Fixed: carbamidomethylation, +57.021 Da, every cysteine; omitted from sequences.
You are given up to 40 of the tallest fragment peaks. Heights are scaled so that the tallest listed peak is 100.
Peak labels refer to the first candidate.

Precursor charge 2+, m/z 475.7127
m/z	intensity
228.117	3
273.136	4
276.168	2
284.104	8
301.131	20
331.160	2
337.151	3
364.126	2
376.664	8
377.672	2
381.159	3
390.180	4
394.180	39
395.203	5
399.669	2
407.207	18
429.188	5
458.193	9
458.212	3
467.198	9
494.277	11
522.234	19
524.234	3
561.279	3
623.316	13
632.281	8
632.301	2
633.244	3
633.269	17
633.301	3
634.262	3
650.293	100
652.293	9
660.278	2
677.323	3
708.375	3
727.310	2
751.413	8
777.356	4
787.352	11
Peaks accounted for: y2 = 276.168, y3 = 407.207, y4 = 522.234, y5 = 650.293, y6 = 787.352, y6++ = 394.180, b2 = 301.131, b3 = 429.188, y3-NH3 = 390.180, y5-H2O = 632.281, y5-NH3 = 633.269, a2 = 273.136, precursor-NH3++ = 467.198
Top hit: YHQDMTR
Confidence in the match: 99%
Elemental formula: C39H59N13O13S; Mass error: +3.4 ppm; Intensity explained: 67%; Backbone bonds with an ion: 5 of 6; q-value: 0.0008; Measured neutral mass: 949.411 Da; Order not shown by the fragments: T6-R7

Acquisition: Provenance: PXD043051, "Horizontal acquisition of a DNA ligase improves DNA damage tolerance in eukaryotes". Organism(s): Adineta vaga. Digestion: trypsin. Instrument for these spectra: timsTOF Pro.